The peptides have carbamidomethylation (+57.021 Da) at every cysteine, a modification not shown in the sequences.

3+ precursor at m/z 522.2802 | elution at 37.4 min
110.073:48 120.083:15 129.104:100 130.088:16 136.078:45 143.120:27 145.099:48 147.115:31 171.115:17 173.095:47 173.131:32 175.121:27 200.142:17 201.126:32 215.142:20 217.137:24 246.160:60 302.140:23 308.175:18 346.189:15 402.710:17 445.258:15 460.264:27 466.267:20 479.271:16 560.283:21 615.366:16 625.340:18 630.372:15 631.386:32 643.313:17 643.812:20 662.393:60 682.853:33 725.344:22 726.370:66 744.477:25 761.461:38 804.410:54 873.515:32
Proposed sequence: LSDMNDKVSSTVIR
Reliability: fairly confident
Could also be: none in contention
PTMs: none; Elemental formula: C64H113N19O24S; Matched intensity: 25%; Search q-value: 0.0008; Observed mass: 1563.819 Da; Order not fixed by the main ion series: M4-K7, S9-I13
Labelled peaks:
- 173.131: a2+
- 175.121: y1+
- 201.126: b2+
- 625.340: y11++
- 662.393: y6+
- 682.853: y12++
- 726.370: y13++
- 761.461: y7+

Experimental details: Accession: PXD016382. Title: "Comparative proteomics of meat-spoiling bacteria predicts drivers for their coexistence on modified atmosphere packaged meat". Conditions of this sample: material: bacterial cells; medium: meat simulation medium; time: exponential growth phase. The protease here was trypsin. The instrument was Q Exactive HF-X, and the fragmentation method was HCD.